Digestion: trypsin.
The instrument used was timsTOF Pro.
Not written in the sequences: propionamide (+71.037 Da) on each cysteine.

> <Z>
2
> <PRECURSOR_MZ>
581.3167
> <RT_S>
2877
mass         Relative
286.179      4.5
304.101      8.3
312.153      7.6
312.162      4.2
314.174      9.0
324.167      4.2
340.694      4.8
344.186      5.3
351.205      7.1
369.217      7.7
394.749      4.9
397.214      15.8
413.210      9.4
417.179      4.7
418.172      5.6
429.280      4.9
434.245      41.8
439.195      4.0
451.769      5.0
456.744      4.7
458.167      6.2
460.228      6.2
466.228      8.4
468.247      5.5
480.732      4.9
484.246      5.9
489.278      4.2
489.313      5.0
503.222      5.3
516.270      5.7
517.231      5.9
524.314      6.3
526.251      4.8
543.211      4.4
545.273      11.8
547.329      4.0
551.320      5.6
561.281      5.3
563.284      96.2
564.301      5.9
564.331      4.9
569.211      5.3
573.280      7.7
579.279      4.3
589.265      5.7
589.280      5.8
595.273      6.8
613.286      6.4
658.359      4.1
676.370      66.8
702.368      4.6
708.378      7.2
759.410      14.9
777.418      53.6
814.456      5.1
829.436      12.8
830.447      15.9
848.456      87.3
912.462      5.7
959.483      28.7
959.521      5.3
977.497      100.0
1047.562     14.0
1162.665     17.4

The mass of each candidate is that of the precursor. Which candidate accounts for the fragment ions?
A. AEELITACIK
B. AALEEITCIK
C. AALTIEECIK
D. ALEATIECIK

The answer is D. Number of matched b and y ions: 1 for A, 2 for B, 2 for C and 7 for D.

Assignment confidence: confident, 99%
Peak assignments:
m/z 977.497: y8+
m/z 563.284: y4+
m/z 848.456: y7+
m/z 676.370: y5+
m/z 777.418: y6+
m/z 434.245: y3+
m/z 959.483: y8-H2O+
m/z 830.447: y7-H2O+
m/z 759.410: y6-H2O+
m/z 545.273: y4-H2O+
m/z 314.174: b3+
m/z 468.247: b5-H2O+
m/z 417.179: int. IEC
m/z 286.179: a3+
m/z 658.359: y5-H2O+